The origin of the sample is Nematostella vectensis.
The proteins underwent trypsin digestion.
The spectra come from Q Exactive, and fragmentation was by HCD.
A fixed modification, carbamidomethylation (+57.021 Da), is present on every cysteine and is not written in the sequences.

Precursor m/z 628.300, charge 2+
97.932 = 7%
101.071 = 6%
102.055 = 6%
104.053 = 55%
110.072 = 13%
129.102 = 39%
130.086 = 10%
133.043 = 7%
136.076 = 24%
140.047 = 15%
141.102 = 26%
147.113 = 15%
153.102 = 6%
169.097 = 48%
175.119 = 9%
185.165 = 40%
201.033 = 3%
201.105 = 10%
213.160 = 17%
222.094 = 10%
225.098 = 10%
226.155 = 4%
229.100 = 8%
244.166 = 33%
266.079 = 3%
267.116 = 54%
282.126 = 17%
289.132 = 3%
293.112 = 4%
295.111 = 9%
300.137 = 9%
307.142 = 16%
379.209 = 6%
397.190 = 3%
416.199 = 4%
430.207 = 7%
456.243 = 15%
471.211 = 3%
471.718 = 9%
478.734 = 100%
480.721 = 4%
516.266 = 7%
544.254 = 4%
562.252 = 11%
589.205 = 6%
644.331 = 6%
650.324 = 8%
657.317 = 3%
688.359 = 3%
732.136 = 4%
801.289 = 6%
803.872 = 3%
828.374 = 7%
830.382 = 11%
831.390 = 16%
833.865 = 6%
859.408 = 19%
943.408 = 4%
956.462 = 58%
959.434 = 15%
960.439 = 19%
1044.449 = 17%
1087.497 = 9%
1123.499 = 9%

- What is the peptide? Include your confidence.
  APMPPNQNVCK, probability 99%

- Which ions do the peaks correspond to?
  147.11	y1
307.14	y2
859.41	y7
430.21	y7^2+
956.46	y8
478.73	y8^2+
1087.50	y9
544.25	y9^2+
169.10	b2
300.14	b3
397.19	b4
129.10	y1-H2O
130.09	y1-NH3
289.13	y2-H2O
282.13	b3-H2O
141.10	a2
201.11	internal-PM-CO
229.10	internal-PM
650.32	internal-PPNQNV
101.07	immonium Q
104.05	immonium M
133.04	immonium C(cam)

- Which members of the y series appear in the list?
  y1, y2, y7, y8 and y9.

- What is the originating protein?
  Dolichyl-diphosphooligosaccharide--protein glycosyltransferase subunit 2 (NEMVEDRAFT_v1g245416, A7SI16), residues 62 to 72.

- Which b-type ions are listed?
  b2, b3 and b4.

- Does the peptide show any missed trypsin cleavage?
  There are none.